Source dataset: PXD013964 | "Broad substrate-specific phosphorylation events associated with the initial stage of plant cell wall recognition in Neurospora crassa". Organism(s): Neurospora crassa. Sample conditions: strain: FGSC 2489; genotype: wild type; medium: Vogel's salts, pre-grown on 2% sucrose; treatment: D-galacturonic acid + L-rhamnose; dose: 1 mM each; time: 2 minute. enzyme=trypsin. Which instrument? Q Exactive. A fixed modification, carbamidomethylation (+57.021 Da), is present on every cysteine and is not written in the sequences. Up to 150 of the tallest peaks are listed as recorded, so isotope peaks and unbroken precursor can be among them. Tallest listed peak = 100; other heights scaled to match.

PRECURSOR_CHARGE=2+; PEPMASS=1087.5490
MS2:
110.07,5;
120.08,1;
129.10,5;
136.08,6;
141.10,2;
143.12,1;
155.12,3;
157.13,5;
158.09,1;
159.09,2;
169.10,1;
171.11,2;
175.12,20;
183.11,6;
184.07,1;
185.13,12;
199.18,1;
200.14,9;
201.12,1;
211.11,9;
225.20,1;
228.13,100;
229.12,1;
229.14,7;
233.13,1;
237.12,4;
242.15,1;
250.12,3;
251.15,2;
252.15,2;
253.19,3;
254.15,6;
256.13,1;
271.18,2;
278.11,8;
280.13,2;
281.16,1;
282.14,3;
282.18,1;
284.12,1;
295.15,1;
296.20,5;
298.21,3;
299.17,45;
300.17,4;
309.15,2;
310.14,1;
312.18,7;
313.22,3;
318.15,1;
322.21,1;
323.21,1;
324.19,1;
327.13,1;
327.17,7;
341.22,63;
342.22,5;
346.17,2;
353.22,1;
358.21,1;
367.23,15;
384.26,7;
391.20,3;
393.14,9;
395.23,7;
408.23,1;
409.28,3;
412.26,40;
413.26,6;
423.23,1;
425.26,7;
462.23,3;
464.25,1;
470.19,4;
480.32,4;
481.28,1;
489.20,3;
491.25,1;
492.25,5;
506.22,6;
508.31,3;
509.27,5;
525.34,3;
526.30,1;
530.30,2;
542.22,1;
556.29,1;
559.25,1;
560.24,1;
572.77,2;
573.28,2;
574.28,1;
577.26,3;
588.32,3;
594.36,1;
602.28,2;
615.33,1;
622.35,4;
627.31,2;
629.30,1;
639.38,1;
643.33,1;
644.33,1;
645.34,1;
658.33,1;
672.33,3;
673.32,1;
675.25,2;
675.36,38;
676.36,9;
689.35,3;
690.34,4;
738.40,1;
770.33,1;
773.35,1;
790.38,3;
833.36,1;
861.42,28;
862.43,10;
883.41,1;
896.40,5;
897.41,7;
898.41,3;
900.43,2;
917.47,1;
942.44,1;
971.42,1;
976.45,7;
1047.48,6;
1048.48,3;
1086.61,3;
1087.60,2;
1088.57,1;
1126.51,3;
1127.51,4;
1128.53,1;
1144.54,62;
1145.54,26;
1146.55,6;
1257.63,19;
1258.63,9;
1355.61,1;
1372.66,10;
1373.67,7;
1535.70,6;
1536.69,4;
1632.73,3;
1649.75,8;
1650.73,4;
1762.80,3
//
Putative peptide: INLAINYDLPADADSYLHR - 0.99
Elemental formula: C97H148N26O31 | Calculated mass: 2173.0804 Da | Precursor error: +1.4 ppm | Bonds covered: 17 of 18 | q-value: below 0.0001 | Protein: ATP-dependent RNA helicase SUB2 (NCU09076, Q7RW10) | Protein positions: 363-381 | Species: Neurospora crassa | Neutral mass: 2173.083 Da | Order not fixed by the main ion series: I1-N2
Fragment annotation:
* 110.07 = imm H
* 136.08 = imm Y
* 141.10 = internal PA-CO
* 157.13 = internal LA-CO
* 158.09 = y1-NH3
* 169.10 = internal PA
* 175.12 = y1
* 185.13 = internal LA
* 200.14 = a2
* 201.12 = internal DL-CO
* 211.11 = b2-NH3
* 228.13 = b2
* 229.12 = internal DL
* 229.14 = b2 13C
* 250.12 = internal NY-CO
* 251.15 = internal LH
* 278.11 = internal NY
* 282.18 = internal LPA
* 284.12 = internal PAD
* 295.15 = y2-NH3
* 298.21 = internal LAI
* 299.17 = internal NLA
* 300.17 = internal NLA 13C
* 312.18 = y2
* 313.22 = a3
* 323.21 = b3-H2O
* 324.19 = b3-NH3
* 341.22 = b3
* 342.22 = b3 13C
* 384.26 = a4
* 391.20 = internal INY
* 393.14 = internal NYD
* 395.23 = b4-NH3
* 408.23 = y3-NH3
* 412.26 = b4
* 413.26 = b4 13C
* 425.26 = y3
* 462.23 = internal AINY
* 470.19 = internal PADAD
* 506.22 = internal INYD
* 508.31 = b5-NH3
* 525.34 = b5
* 572.77 = y10(2+)
* 573.28 = y10(2+) 13C
* 588.32 = y4
* 622.35 = b6-NH3
* 639.38 = b6
* 658.33 = y5-NH3
* 675.36 = y5
* 676.36 = y5 13C
* 773.35 = y6-NH3
* 790.38 = y6
* 861.42 = y7
* 862.43 = y7 13C
* 917.47 = b8
* 976.45 = y8
* 1047.48 = y9
* 1048.48 = y9 13C
* 1127.51 = y10-NH3
* 1144.54 = y10
* 1145.54 = y10 13C
* 1146.55 = y10 13C2
* 1257.63 = y11
* 1258.63 = y11 13C
* 1355.61 = y12-NH3
* 1372.66 = y12
* 1373.67 = y12 13C
* 1535.70 = y13
* 1536.69 = y13 13C
* 1632.73 = y14-NH3
* 1649.75 = y14